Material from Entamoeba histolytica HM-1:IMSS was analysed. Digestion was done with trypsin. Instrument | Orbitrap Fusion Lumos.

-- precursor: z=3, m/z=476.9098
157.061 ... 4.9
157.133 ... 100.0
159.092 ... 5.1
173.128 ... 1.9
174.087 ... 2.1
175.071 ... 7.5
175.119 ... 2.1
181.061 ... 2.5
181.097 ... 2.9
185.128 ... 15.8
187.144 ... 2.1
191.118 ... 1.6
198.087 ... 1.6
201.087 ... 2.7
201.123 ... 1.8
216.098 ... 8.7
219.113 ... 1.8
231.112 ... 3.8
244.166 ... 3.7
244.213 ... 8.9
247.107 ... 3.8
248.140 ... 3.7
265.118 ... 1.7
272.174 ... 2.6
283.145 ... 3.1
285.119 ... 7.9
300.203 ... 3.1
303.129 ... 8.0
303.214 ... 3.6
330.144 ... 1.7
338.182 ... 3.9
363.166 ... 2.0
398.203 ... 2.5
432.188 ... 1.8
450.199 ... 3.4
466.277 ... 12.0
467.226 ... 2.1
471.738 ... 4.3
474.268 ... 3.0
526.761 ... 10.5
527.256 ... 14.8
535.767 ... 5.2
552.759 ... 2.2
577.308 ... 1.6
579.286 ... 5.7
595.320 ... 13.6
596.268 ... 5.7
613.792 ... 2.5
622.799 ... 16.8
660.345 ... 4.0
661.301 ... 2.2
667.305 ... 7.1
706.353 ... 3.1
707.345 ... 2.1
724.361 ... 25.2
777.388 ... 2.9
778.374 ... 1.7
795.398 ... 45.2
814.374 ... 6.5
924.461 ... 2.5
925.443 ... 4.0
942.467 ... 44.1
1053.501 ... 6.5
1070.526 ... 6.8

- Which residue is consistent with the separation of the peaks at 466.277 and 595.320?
  The step is 129.043; glutamate (E) has residue mass 129.043 and matches it.

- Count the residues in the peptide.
  Residue count: 12.

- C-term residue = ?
  K, that is, lysine.

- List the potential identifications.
  AISSQFAEEYRK
Confidence: 0.99

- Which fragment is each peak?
  157.13: a2; 795.40: y6; 942.47: y7; 724.36: y5; 622.80: y10^2; 185.13: b2; 527.26: y8-17^2; 595.32: y4; 466.28: y3; 526.76: y8-18^2; 216.10: internal-SQ; 303.13: internal-SSQ; 285.12: internal-SSQ-18; 175.07: internal-SS; 1070.53: y8; 1053.50: y8-17; 579.29: y9^2; 535.77: y8^2; 157.06: internal-SS-18; 471.74: y7^2; 925.44: y7-17; 244.17: a3; 303.21: y2; 450.20: internal-SSQF; 706.35: y5-18; 777.39: y6-18; 201.09: internal-AE; 613.79: y10-18^2; 398.20: y6^2; 924.46: y7-18; 363.17: internal-SQF; 173.13: internal-IS-28; 201.12: internal-IS; 219.11: internal-FA; 778.37: y6-17; 198.09: internal-SQ-18; 191.12: internal-FA-28; 577.31: y4-18

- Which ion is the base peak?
  Ion: a2. m/z: 157.133. Corresponds to the first 2 residues (AI), charge 1+, minus CO.